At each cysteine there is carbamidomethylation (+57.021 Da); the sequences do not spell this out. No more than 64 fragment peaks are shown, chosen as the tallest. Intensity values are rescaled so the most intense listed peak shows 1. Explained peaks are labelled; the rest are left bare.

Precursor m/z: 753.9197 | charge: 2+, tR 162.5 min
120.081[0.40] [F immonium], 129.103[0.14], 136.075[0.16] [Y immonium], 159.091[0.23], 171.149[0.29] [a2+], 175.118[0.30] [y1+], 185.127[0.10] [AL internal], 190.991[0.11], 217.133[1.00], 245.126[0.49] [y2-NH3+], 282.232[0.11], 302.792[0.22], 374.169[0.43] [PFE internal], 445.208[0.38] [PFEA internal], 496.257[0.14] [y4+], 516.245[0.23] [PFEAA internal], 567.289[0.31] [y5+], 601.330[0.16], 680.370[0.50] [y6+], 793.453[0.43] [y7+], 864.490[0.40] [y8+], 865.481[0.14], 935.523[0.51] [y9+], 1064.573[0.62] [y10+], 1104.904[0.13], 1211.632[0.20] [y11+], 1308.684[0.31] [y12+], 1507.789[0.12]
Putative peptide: VVPFEAALLAYASR (confident, 99%)
Modified residues: none | Molecular formula: C71H111N17O19 | Error: +0.4 ppm | Backbone bonds with an ion: 10 of 13 | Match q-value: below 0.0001 | Source protein: ATP synthase subunit alpha (atpA, B4F0E5) | Protein positions: 464-477 | Observed mass: 1505.825 Da

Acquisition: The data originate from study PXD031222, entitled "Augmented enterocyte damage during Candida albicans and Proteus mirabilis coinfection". The study covers Candida albicans and Proteus mirabilis HI4320. Conditions of this sample: strain: HI4320; medium: KBM cell culture medium; treatment: none (unconditioned medium); time: 5 h. Enzyme: trypsin. Mass spectrometer: Q Exactive HF.